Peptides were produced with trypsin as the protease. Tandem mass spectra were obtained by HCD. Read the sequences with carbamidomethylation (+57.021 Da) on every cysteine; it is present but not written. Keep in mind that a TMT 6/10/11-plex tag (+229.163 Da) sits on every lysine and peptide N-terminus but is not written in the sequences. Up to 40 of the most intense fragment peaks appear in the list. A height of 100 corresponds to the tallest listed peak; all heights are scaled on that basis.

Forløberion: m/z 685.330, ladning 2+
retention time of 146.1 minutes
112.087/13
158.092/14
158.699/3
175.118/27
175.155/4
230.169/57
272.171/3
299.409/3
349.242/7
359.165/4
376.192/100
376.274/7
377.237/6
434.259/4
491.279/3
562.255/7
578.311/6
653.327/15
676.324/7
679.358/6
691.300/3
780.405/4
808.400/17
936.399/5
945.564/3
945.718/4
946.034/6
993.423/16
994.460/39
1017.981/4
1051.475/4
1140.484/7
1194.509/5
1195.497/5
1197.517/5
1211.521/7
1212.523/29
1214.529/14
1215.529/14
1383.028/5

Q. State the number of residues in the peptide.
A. Peptide length = 12 residues.

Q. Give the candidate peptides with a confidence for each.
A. FGGSTEADGGSR
How sure: 0.99
Other possibilities: none close

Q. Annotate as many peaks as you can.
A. 376.19: y4, 230.17: intact tag, 994.46: b8, 175.12: y1, 808.40: b6, 993.42: y11, 158.09: y1-NH3, 112.09: Imm-R-NH3, 349.24: a1, 676.32: p-H2O²⁺, 562.26: y6, 377.24: b1, 679.36: b5, 578.31: b4, 936.40: y10, 1051.48: b9, 780.41: a6, 434.26: b2, 359.17: y4-NH3, 691.30: y7, 491.28: b3

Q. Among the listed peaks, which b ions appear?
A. b1, b2, b3, b4, b5, b6, b8 and b9.